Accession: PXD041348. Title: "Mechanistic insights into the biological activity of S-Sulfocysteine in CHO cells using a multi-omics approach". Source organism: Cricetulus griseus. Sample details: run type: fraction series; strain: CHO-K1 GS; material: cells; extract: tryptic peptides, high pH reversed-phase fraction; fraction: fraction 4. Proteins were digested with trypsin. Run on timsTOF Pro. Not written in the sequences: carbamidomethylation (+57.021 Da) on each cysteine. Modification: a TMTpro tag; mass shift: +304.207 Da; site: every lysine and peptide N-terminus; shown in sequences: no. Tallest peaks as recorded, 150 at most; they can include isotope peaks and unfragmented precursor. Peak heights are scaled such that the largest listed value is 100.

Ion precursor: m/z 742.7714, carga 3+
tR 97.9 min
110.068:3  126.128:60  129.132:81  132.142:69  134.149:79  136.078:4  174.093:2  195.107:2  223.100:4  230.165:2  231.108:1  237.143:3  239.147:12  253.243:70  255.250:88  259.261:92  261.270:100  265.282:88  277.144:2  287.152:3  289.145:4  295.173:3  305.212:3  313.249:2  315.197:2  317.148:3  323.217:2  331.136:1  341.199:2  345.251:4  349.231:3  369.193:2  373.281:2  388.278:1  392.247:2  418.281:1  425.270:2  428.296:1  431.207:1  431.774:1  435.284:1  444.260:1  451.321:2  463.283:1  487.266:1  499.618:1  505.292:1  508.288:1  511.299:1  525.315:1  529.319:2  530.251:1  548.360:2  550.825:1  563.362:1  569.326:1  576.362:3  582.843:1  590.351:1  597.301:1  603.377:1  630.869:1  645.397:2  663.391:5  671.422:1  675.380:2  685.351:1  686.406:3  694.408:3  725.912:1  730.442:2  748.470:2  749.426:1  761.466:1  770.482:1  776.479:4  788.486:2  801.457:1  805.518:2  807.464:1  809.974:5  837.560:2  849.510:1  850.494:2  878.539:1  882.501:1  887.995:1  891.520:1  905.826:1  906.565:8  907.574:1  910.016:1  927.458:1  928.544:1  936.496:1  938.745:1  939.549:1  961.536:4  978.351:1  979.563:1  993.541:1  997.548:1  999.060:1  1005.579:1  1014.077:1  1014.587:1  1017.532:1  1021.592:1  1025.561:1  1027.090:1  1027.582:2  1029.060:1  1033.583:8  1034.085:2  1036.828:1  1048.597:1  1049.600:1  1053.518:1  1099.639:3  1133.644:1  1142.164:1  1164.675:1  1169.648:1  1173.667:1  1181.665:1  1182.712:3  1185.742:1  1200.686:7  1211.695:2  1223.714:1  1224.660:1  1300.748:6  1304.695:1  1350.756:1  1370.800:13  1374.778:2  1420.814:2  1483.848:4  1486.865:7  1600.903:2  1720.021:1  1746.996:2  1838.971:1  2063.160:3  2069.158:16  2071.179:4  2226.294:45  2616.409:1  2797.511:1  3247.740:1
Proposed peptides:
#1 SAISLTNTLDTPTKR, 90%
Mods: only the fixed ones | Elemental formula: C84[13C]14H170N22[15N]4O31 | Calculated monoisotopic mass: 2225.2876 Da | Backbone bonds with an ion: 9 of 14 | Observed mass: 2225.292 Da | Stretches of unproven order: N7-L9, P12-R15
Fragment ions: y4 (805.518) | y5 (906.565) | y6 (1021.592) | y6++ (511.299) | y9++ (675.380) | y10++ (725.912) | y13++ (882.501) | b1 (392.247) | b2 (463.283) | b3 (576.362) | b4 (663.391) | b5 (776.479) | y4-NH3 (788.486) | y13-NH3 (1746.996) | b4-H2O (645.397) | a2 (435.284) | a3 (548.360) | parent (2226.294) | whole tag (305.212) | reporter (126.128) | reporter (129.132) | reporter (132.142) | reporter (134.149) | y5 isotope (907.574)